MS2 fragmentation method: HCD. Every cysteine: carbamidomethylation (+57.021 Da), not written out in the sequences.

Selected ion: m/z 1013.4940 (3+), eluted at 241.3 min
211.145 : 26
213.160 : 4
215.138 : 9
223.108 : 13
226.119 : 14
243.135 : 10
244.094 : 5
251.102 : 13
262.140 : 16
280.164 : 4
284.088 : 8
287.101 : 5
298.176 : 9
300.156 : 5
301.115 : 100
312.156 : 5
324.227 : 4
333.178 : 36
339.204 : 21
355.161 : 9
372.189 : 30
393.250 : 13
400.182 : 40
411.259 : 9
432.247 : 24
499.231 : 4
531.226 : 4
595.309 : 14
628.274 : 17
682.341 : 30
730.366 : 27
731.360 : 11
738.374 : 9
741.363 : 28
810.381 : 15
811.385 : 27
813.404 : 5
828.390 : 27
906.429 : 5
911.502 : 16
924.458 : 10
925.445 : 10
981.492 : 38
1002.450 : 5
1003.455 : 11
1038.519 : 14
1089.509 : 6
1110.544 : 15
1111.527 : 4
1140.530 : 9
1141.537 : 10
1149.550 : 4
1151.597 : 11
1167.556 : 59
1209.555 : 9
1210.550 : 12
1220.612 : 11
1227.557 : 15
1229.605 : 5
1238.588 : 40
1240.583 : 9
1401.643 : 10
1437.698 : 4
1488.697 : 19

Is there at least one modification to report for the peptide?
No, there is none to report.

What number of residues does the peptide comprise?
It has 28 residues.

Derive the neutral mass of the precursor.
Result 3037.460 Da; calc: (m/z − 1.00728) × 3.

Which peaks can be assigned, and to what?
[(262.140, "y2 +DK"), (333.178, "y3 +A"), (432.247, "y4 +V"), (595.309, "y5 +Y"), (682.341, "y6 +S"), (811.385, "y7 +E"), (924.458, "y8 +L"), (981.492, "y9 +G"), (1110.544, "y10 +E"), (1167.556, "y11 +G"), (1238.588, "y12 +A"), (1401.643, "y13 +Y"), (1488.697, "y14 +S"), (301.115, "b3 +AND"), (400.182, "b4 +V"), (738.374, "b7 +PIQ"), (1140.530, "b10 +CEI"), (1227.557, "b11 +S"), (1437.698, "b13 +PL"), (1149.550, "y11-H2O"), (284.088, "b3-NH3"), (1209.555, "b11-H2O"), (1210.550, "b11-NH3"), (372.189, "a4"), (211.145, "internal PI"), (215.138, "internal EI-CO"), (223.108, "internal SY-CO"), (243.135, "internal EI"), (244.094, "internal GEG"), (251.102, "internal SY"), (280.164, "internal ISP-H2O"), (298.176, "internal ISP"), (300.156, "internal EGL"), (312.156, "internal DVP"), (324.227, "internal PLI"), (339.204, "internal PIQ"), (411.259, "internal ISPL"), (499.231, "internal PIQC"), (531.226, "internal IQCE"), (628.274, "internal PIQCE"), (741.363, "internal PIQCEI"), (1141.537, "b10 13C")]

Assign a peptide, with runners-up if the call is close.
ANDVPIQCEISPLISYAGEGLESYVADK
Match probability: 99%

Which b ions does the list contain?
b3, b4, b7, b10, b11 and b13.